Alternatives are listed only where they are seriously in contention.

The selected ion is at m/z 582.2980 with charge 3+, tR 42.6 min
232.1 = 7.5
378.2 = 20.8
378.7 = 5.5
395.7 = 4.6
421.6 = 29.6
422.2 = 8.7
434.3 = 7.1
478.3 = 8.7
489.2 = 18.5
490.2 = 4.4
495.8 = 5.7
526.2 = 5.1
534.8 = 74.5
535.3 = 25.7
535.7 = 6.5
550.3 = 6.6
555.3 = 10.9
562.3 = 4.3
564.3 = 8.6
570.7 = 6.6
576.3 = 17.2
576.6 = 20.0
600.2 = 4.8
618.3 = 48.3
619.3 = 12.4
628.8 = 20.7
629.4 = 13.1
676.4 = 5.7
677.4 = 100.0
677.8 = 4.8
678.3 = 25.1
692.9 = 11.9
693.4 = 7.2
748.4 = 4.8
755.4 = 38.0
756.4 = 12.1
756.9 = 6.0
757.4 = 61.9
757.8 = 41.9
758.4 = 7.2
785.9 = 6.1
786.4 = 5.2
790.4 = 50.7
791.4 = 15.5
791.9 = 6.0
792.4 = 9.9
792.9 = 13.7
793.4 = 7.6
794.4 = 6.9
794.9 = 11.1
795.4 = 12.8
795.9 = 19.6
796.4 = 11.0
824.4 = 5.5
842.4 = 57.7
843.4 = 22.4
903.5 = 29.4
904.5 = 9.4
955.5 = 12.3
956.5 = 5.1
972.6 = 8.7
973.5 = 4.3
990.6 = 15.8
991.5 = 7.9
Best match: (tmtpro)-EQDLLSHEQEGR 0.99
Calculated monoisotopic mass: 1743.8712 Da; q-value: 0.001; Stretches of unproven order: none
Explained peaks: y2 (232.1), y6(2+) (378.2), y7(2+) (421.6), b1 (434.3), y8(2+) (478.3), y4 (489.2), y4 isotope (490.2), b6(2+) (495.8), y9(2+) (534.8), b7-18(2+) (555.3), b2 (562.3), b7(2+) (564.3), prec-18(3+) (576.6), y5-18 (600.2), y5 (618.3), y5 isotope (619.3), b8(2+) (628.8), b3 (677.4), b9(2+) (692.9), b10-18(2+) (748.4), y6 (755.4), y6 isotope (756.4), b10(2+) (757.4), b11(2+) (785.9), b4 (790.4), b4 isotope (791.4), y7-18 (824.4), y7 (842.4), y7 isotope (843.4), b5 (903.5), b5 isotope (904.5), y8 (955.5), y8 isotope (956.5), b6-18 (972.6), b6 (990.6), b6 isotope (991.5)

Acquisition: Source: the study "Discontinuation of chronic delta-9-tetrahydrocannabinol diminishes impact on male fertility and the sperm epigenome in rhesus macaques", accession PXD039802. Organism(s): Macaca mulatta. Conditions of this sample: run type: fraction series; material: seminal fluid; mixed conditions: pre-THC, moderate THC, heavy THC and post-discontinuation samples plus pooled reference. Digested with trypsin. Spectra from Orbitrap Fusion. Fragment tolerance: 0.5 m/z.